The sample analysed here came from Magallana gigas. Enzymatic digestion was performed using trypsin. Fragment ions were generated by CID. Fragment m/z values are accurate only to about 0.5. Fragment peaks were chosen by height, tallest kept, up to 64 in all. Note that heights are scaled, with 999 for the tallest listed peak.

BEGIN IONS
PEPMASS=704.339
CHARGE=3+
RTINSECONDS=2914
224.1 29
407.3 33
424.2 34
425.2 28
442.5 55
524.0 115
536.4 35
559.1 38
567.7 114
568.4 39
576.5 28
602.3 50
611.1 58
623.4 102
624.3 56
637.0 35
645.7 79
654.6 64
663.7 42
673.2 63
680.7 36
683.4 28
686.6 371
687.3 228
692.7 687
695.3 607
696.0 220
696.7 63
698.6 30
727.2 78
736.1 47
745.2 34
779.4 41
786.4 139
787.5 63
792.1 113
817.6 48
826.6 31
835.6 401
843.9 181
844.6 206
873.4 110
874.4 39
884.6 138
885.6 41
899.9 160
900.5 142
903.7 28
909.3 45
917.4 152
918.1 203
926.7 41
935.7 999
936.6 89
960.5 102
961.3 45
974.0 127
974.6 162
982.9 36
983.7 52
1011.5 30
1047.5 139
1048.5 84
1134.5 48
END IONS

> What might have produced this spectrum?
QLAESSREYSSSYSEFIK, high

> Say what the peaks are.
b2-H2O (224.1) | y3 (407.3) | b4-H2O (424.2) | b9-H2O^2 or y9^2 (524.0) | y4 (536.4) | b10^2 (576.5) | y5 (623.4) | y6 (786.4) | y6 13C (787.5) | y13^2 (792.1) | y14^2 (835.6) | b15-H2O^2 (843.9) | y7 (873.4) | y7 13C (874.4) | y15^2 (899.9) | b16-H2O^2 (917.4) | y16^2 (935.7) | y8 (960.5) | y8 13C (961.3) | b17-H2O^2 (974.0) | y9 (1047.5) | y9 13C (1048.5) | b10-NH3 (1134.5)

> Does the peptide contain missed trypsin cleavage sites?
1, located after R7.